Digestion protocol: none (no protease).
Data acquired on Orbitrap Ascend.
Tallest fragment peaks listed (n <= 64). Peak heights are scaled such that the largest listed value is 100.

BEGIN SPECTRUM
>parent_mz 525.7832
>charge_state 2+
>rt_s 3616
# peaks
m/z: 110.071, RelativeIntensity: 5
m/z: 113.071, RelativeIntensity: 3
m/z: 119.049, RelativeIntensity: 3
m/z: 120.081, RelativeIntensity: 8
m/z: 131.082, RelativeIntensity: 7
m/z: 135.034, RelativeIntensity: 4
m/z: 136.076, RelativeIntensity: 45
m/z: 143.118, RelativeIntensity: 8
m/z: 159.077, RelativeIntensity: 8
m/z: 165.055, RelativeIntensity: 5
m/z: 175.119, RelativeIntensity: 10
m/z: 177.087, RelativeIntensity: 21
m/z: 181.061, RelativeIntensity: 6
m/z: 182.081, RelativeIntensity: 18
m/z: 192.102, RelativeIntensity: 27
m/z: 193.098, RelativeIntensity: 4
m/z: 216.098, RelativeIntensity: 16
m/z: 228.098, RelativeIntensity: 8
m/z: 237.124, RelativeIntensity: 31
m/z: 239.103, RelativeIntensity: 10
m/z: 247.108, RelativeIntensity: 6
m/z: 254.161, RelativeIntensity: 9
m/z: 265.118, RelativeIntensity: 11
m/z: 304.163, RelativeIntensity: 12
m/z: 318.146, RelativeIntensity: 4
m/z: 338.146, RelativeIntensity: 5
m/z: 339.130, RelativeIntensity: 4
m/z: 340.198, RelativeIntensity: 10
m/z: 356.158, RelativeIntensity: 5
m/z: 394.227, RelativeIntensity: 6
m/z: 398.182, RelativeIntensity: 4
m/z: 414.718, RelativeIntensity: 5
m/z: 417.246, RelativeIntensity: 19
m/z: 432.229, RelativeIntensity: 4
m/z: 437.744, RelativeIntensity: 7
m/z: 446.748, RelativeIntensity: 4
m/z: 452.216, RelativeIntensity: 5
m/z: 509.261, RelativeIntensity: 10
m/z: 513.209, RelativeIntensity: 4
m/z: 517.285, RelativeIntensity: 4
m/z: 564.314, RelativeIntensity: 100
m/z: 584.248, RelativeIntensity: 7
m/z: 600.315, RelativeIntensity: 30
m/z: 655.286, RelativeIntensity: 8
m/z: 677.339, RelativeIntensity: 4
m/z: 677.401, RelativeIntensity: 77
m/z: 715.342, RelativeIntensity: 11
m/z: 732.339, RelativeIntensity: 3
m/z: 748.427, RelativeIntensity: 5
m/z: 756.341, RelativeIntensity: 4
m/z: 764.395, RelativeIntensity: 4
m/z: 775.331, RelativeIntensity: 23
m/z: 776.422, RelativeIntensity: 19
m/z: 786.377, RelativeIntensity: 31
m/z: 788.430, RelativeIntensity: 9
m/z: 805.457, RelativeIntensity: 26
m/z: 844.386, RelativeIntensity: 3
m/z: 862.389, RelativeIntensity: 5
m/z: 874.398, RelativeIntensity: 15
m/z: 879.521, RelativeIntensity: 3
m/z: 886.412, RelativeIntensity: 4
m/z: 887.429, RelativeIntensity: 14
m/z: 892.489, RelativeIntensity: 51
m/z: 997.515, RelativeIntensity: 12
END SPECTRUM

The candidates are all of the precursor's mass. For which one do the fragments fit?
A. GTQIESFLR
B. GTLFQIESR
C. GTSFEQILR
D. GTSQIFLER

Which one? D, GTSQIFLER.

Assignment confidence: almost certain, 99%
Peak annotations: 175.119 -> y1 +R | 304.163 -> y2 +E | 417.246 -> y3 +L | 564.314 -> y4 +F | 677.401 -> y5 +I | 805.457 -> y6 +Q | 892.489 -> y7 +S | 446.748 -> y7^2 | 159.077 -> b2 +GT | 788.430 -> y6-NH3 | 394.227 -> y6-H2O^2 | 437.744 -> y7-H2O^2 | 228.098 -> b3-H2O | 356.158 -> b4-H2O | 131.082 -> a2 | 216.098 -> int(SQ) | 120.081 -> Imm-F